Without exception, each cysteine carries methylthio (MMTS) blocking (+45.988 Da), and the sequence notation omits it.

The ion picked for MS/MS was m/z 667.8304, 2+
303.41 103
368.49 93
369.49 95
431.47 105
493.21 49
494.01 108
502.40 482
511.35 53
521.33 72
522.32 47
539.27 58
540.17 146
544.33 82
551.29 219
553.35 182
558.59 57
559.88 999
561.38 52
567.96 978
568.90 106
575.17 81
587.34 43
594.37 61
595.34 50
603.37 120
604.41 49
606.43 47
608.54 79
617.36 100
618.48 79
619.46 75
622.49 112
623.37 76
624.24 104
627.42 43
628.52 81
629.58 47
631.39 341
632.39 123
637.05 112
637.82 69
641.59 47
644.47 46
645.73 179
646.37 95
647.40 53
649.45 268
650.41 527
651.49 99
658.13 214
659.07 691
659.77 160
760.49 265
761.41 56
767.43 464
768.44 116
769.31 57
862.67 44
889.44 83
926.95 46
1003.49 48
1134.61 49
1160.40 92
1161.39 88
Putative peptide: TDDNEESLKKR (0.99)
Modified residues: none; Formula: C53H91N17O23; Bond coverage: 9 of 10; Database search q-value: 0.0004; Species: Bemisia tabaci; Observed mass: 1333.646 Da; Residues whose order the peaks leave open: K10-R11
Matched peaks: y2 (303.41), y3 (431.47), y4 (544.33), y5 (631.39), y6 (760.49), y7 (889.44), y8 (1003.49), y8++ (502.40), y9++ (559.88), y10++ (617.36), b5 (575.17), precursor-H2O++ (659.07), y5 iso1 (632.39), y6 iso1 (761.41)

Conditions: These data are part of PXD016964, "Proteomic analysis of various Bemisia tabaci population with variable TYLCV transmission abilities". The biological material was derived from Bemisia tabaci. Sample details: material: whole adult insects; medium: cotton seedlings. Protein cleavage by trypsin. For these measurements the instrument was LTQ Orbitrap Velos. Fragment tolerance: 0.5 m/z.